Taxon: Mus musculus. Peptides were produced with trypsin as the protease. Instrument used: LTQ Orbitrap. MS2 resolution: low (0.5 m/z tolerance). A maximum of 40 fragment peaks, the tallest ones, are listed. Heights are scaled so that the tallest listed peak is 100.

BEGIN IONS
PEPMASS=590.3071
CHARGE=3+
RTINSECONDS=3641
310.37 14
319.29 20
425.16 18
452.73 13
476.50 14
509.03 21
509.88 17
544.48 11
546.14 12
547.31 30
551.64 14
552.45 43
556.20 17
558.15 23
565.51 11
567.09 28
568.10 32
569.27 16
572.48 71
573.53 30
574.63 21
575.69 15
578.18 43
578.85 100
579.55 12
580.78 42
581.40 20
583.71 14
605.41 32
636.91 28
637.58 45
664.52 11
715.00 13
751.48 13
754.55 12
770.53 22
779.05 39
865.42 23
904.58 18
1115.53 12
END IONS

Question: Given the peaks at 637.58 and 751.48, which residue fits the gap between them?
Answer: Delta = 113.90; match: asparagine (N) (residue mass 114.04).

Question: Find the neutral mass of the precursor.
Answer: 1767.899 Da [(m/z − 1.00728) × 3].

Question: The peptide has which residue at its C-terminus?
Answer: That is arginine (R).

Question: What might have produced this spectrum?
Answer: {"NPEISHLLNNPDIMR[+6.0201]": "very strong, 99%"}

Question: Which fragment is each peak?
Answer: y5 637.58, y14+++ 552.45, b10++ 567.09, y7 865.42, y13-H2O++ 770.53, y5++ 319.29, y3 425.16, b8 904.58, b8++ 452.73, y12++ 715.00, y6 751.48

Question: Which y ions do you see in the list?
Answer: y3, y5, y6, y7, y12 and y14.

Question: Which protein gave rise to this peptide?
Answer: Ubiquilin-2 (Ubqln2, Q9QZM0), residues 229 to 243.

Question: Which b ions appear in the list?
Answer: b8 and b10.

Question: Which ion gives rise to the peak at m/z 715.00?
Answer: m/z 715.00 = y12++; the last 12 residues (ISHLLNNPDIMR), charge 2+.